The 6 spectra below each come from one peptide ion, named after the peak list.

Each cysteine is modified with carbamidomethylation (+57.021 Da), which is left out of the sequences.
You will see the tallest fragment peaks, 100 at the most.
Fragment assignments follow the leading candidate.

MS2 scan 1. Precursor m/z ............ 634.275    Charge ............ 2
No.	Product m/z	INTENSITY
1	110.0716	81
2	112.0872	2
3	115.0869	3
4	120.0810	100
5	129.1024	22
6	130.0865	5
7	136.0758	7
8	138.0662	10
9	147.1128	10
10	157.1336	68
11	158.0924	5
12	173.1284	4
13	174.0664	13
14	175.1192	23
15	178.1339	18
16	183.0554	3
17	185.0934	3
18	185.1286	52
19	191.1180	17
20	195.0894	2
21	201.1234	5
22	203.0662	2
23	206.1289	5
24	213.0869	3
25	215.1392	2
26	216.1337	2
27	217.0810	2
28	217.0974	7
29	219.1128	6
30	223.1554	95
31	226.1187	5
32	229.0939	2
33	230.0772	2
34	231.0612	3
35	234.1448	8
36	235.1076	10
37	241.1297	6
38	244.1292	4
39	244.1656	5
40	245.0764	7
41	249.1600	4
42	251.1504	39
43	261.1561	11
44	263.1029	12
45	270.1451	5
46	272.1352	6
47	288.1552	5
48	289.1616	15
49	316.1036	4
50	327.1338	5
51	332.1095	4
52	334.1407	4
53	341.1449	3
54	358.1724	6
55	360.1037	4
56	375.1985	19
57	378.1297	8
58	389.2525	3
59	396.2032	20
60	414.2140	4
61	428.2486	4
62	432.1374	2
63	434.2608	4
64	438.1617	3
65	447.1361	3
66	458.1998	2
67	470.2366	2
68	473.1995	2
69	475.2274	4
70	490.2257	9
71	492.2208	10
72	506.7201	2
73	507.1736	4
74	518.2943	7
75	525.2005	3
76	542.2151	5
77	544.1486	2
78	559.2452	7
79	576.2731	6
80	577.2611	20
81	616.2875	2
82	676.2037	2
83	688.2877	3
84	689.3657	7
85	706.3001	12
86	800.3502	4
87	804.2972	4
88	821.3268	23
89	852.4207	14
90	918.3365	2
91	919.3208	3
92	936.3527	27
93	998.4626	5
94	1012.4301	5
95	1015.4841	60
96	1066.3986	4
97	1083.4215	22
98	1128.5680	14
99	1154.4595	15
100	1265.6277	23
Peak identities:
120.0810 F immonium
129.1024 y1-H2O
130.0865 y1-NH3
147.1128 y1
157.1336 a2
185.1286 b2
244.1292 y2-NH3
261.1561 y2
332.1095 internal DES
334.1407 internal AFD
358.1724 y3-NH3
360.1037 internal DDE
375.1985 y3
378.1297 internal FDD
447.1361 internal DDES
473.1995 y4-NH3
490.2257 y4
507.1736 internal FDDE
542.2151 y9(2+)
559.2452 y5-H2O
577.2611 y5
688.2877 y6-H2O
706.3001 y6
804.2972 y7-NH3
821.3268 y7
918.3365 y8-H2O
919.3208 y8-NH3
936.3527 y8
1066.3986 y9-NH3
1083.4215 y9
1154.4595 y10
Match: IAFDDESDNNK, confident, 99%
Calculated mass: 1266.5364 Da
Bonds covered: 10 of 10
Neutral mass: 1266.535 Da

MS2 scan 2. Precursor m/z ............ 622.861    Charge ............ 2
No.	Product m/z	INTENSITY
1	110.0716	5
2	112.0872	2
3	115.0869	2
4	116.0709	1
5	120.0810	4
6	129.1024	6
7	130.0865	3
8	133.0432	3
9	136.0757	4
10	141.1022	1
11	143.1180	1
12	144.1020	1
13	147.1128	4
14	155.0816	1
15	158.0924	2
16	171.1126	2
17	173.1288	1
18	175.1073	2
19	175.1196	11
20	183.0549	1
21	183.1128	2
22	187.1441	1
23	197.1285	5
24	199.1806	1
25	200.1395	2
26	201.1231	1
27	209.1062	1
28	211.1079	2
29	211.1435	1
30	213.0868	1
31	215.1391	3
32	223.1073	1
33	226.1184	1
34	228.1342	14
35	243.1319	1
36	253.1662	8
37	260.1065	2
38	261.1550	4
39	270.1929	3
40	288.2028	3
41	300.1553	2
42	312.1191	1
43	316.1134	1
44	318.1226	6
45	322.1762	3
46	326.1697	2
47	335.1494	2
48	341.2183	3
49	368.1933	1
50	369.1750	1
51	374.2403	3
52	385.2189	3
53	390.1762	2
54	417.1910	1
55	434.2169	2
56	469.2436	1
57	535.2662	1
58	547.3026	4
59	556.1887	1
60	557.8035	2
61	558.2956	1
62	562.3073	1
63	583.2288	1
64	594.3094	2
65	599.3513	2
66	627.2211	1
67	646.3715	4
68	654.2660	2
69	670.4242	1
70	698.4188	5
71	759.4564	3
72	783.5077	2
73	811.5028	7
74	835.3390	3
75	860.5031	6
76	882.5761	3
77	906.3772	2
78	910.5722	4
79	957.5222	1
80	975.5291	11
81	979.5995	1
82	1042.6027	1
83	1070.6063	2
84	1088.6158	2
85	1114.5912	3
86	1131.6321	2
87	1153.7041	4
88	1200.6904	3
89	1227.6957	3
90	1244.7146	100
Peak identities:
112.0872 R-NH3 immonium
133.0432 C(cam) immonium
158.0924 y1-NH3
175.1196 y1
253.1662 b2-NH3
270.1929 b2
318.1226 y2-NH3
335.1494 y2
368.1933 b3-NH3
385.2189 b3
417.1910 y3-NH3
434.2169 y3
469.2436 b4-NH3
547.3026 y4
557.8035 y9-NH3(2+)
599.3513 b5
646.3715 y5
670.4242 a6
698.4188 b6
759.4564 y6
783.5077 a7
811.5028 b7
860.5031 y7
882.5761 a8
910.5722 b8
957.5222 y8-H2O
975.5291 y8
1042.6027 a9
1070.6063 b9
1131.6321 y9
1244.7146 precursor
Match: IRDTLVLVCR, confident, 99%
Calculated mass: 1243.7071 Da
Bonds covered: 9 of 9
Neutral mass: 1243.707 Da

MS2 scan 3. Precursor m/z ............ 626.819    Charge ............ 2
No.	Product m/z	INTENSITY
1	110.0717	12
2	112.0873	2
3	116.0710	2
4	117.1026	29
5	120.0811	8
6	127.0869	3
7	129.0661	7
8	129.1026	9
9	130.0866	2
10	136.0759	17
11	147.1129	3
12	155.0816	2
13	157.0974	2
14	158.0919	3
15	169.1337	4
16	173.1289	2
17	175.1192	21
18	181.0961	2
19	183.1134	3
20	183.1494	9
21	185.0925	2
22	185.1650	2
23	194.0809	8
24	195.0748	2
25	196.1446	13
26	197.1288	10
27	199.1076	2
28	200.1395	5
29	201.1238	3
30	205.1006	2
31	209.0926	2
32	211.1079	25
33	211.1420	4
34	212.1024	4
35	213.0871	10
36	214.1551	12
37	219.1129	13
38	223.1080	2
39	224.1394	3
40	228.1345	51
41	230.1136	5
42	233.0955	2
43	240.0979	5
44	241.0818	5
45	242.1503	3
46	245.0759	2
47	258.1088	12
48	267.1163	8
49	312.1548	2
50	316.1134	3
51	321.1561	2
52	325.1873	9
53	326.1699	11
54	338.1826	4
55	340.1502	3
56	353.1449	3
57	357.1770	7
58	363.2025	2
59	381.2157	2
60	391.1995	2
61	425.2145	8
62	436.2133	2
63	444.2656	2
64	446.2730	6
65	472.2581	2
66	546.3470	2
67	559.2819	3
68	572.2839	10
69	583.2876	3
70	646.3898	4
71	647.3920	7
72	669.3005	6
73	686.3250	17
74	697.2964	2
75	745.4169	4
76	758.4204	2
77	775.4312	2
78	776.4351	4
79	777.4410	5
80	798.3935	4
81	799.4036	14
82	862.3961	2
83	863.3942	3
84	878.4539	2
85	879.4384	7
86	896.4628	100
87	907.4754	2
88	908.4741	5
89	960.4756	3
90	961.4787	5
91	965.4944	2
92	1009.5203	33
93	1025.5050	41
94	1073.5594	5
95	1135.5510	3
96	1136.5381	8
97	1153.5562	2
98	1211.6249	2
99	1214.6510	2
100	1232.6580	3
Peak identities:
112.0873 R-NH3 immonium
120.0811 F immonium
136.0759 Y immonium
158.0919 y1-NH3
175.1192 y1
183.1494 internal PL-CO
200.1395 a2
211.1079 b2-NH3
211.1420 internal PL
228.1345 b2
230.1136 internal QE-CO
240.0979 internal QE-H2O
258.1088 internal QE
321.1561 y2-NH3
325.1873 internal PLN
338.1826 y2
340.1502 b3-NH3
357.1770 b3
391.1995 y6-H2O(2+)
425.2145 y3
472.2581 internal PLNF
572.2839 y4
669.3005 y5-NH3
686.3250 y5
799.4036 y6
878.4539 y7-H2O
879.4384 y7-NH3
896.4628 y7
1025.5050 y8
1135.5510 y9-H2O
1136.5381 y9-NH3
1153.5562 y9
Match: VQEPLNFSYR, confident, 99%
Calculated mass: 1251.6248 Da
Bonds covered: 9 of 9
Neutral mass: 1251.623 Da

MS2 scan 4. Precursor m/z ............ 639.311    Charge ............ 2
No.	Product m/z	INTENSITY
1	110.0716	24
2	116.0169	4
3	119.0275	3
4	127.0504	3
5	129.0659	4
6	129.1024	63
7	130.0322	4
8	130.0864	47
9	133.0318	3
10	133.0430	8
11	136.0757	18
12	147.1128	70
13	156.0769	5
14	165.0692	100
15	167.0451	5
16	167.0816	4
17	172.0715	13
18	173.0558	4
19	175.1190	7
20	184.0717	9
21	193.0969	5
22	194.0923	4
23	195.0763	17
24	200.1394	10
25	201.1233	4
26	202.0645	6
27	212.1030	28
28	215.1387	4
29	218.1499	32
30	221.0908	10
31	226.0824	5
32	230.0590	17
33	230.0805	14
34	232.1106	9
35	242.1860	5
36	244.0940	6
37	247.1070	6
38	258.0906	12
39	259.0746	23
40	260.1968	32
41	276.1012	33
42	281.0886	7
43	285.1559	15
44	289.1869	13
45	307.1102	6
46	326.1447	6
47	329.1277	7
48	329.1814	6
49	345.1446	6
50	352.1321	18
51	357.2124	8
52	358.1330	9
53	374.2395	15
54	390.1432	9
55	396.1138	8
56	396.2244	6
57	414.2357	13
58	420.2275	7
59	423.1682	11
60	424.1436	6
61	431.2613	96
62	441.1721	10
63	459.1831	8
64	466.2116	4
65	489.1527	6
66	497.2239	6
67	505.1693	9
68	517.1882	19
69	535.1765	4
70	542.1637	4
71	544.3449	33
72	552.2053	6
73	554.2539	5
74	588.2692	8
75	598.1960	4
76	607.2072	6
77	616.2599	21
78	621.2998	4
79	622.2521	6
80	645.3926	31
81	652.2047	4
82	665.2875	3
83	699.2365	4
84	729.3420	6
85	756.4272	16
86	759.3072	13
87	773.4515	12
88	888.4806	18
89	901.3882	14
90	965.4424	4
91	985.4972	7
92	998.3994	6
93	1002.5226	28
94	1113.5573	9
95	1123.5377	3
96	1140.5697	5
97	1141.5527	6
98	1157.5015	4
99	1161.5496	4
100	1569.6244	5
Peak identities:
129.1024 y1-H2O
130.0864 y1-NH3
147.1128 y1
212.1030 b2-CH4SO
242.1860 y2-H2O
258.0906 b2-H2O
259.0746 b2-NH3
260.1968 y2
276.1012 b2
285.1559 internal IGN
326.1447 b3-CH4SO
357.2124 y3-NH3
358.1330 internal QND
374.2395 y3
390.1432 b3
414.2357 y4-NH3
431.2613 y4
441.1721 b4-CH4SO
459.1831 internal NDQT
505.1693 b4
544.3449 y5
645.3926 y6
756.4272 y7-NH3
773.4515 y7
888.4806 y8
985.4972 y9-NH3
1002.5226 y9
1113.5573 y10-NH3
Match: M(+15.99)QNDQTIGNLK, confident, 99%
Calculated mass: 1276.6082 Da
Bonds covered: 9 of 10
Neutral mass: 1276.607 Da

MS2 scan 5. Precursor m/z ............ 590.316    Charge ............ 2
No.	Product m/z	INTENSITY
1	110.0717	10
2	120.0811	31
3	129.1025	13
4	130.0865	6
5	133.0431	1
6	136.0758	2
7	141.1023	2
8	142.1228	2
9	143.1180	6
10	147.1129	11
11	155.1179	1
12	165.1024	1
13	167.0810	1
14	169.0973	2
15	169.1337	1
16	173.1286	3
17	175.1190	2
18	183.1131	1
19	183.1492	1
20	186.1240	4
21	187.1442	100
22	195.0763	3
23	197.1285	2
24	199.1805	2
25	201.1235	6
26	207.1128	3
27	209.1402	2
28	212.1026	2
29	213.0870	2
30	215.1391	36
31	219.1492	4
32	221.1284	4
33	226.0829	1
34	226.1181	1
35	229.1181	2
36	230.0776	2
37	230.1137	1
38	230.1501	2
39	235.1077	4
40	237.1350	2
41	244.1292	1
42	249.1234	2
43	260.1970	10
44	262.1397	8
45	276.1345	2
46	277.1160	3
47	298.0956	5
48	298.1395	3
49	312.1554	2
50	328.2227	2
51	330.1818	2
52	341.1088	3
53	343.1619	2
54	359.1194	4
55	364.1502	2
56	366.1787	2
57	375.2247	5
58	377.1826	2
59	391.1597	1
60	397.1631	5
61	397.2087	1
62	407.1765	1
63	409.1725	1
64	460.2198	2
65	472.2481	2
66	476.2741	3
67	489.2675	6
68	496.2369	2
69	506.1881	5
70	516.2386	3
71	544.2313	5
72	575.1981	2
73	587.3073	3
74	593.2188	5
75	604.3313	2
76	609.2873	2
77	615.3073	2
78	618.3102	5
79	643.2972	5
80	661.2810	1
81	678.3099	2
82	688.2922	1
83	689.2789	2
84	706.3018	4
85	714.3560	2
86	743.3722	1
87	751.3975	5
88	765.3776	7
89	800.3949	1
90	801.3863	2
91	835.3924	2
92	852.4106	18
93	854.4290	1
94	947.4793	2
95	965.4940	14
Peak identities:
120.0811 F immonium
129.1025 y1-H2O
130.0865 y1-NH3
147.1129 y1
173.1286 internal LS-CO
183.1131 internal LS-H2O
187.1442 a2
197.1285 b2-H2O
201.1235 internal LS
207.1128 internal SF-CO
215.1391 b2
229.1181 internal DI
230.0776 internal ND
235.1077 internal SF
249.1234 internal FE-CO
260.1970 y2
277.1160 internal FE
328.2227 b3
341.1088 internal END-H2O
343.1619 internal NDI
359.1194 internal END
364.1502 internal SFE
375.2247 y3
391.1597 internal FEN
489.2675 y4
506.1881 internal FEND
618.3102 y5
765.3776 y6
852.4106 y7
947.4793 y8-H2O
965.4940 y8
Match: TLLSFENDIK, confident, 99%
Calculated mass: 1178.6183 Da
Bonds covered: 8 of 9
Neutral mass: 1178.617 Da

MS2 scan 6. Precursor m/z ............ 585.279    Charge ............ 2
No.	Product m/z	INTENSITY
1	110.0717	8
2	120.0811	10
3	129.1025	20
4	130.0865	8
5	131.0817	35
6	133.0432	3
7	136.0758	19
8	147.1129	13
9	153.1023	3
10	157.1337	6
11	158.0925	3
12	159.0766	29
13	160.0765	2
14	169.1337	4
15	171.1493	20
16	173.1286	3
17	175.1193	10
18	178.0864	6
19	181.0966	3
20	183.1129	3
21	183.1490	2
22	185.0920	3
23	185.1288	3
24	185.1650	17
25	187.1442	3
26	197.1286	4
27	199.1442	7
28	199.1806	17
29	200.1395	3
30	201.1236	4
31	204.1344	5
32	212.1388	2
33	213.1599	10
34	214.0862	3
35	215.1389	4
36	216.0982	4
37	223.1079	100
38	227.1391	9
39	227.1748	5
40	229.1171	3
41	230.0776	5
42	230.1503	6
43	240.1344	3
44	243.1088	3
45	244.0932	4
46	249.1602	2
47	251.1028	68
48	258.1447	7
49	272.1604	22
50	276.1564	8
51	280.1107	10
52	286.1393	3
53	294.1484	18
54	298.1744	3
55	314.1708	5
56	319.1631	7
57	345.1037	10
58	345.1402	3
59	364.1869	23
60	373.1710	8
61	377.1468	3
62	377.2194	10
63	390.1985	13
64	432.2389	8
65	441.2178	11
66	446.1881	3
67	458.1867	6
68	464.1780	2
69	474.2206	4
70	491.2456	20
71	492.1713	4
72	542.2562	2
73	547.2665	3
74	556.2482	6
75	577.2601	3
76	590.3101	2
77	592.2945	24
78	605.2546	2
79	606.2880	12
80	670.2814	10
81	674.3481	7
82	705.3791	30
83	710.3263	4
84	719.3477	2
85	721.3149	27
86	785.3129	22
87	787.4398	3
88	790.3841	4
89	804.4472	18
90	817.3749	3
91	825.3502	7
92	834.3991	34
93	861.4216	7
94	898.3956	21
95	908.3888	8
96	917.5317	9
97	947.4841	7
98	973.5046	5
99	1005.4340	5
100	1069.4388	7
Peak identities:
120.0811 F immonium
129.1025 y1-H2O
130.0865 y1-NH3
131.0817 a2
147.1129 y1
159.0766 b2
230.1503 y2-CH4SO
272.1604 b3
294.1484 y2
345.1037 internal DND
377.1468 internal NDF
377.2194 y3-CH4SO
441.2178 y3
458.1867 internal LDND
492.1713 internal DNDF
556.2482 y4
606.2880 y5-CH4SO
670.2814 y5
721.3149 y6-CH4SO
785.3129 y6
834.3991 y7-CH4SO
898.3956 y7
947.4841 y8-CH4SO
1005.4340 b9-H2O
Match: SAILDNDFM(+15.99)K, confident, 99%
Calculated mass: 1168.5434 Da
Bonds covered: 8 of 9
Neutral mass: 1168.543 Da

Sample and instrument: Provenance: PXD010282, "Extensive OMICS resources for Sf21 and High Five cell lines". The study's record names Spodoptera frugiperda and Trichoplusia ni. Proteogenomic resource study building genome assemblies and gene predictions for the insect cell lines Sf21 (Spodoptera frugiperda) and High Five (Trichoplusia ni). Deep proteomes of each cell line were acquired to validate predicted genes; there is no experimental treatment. Proteins were subjected to digestion with trypsin. These are deconvoluted peaks, so an ion of higher charge, the precursor included, can appear at its 1+ m/z.